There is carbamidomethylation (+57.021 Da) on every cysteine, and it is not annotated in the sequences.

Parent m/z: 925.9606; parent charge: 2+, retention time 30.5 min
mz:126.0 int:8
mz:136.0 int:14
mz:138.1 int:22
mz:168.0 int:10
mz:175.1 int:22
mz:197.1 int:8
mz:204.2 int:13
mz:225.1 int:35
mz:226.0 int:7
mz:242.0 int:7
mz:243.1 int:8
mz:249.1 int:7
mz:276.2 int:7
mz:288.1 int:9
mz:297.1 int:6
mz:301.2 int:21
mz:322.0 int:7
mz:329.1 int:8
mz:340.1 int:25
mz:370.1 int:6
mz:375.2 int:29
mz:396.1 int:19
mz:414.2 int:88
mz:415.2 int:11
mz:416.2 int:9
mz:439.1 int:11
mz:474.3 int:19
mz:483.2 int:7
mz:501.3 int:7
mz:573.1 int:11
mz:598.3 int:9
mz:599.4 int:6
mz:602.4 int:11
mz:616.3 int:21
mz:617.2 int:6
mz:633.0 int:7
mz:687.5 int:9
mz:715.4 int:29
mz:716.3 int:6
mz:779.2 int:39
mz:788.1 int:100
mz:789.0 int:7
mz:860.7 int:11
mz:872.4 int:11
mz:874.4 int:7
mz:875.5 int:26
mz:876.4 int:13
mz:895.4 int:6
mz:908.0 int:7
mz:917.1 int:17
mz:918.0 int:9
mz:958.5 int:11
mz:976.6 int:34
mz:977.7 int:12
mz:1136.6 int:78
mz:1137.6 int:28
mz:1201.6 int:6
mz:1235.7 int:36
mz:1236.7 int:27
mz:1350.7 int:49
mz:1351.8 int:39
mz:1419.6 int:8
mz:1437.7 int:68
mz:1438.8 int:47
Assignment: LYHSDVCTSNTVVSLR
Conf.: firm, 99%
Could also be: none
Modified residues: only the fixed ones
Formula: C78H127N23O27S
Calculated mass: 1849.8992 Da
Precursor mass error: +4.0 ppm
Share of listed intensity explained: 70%
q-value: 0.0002
Observed mass: 1849.907 Da
Ions assigned:
136.0: immonium Y
175.1: y1
249.1: a2
288.1: y2
375.2: y3
396.1: b3-H2O
414.2: b3
415.2: b3 M+1
474.3: y4
483.2: b4-H2O
501.3: b4
598.3: b5-H2O
616.3: b5
617.2: b5 M+1
715.4: b6
716.3: b6 M+1
788.1: y14^2+
860.7: y15-H2O^2+
875.5: y8 or b7
917.1: precursor-H2O^2+
958.5: y9-H2O or b8-H2O
976.6: y9
977.7: y9 M+1
1136.6: y10
1137.6: y10 M+1
1235.7: y11
1236.7: y11 M+1
1350.7: y12
1351.8: y12 M+1
1437.7: y13
1438.8: y13 M+1

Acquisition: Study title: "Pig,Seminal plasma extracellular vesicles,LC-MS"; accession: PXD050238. The biological source of the sample is Sus scrofa domesticus. The sample was digested using trypsin. Run on Orbitrap Fusion, fragmented with HCD. Fragments were measured at unit resolution, so match them within 0.5 m/z.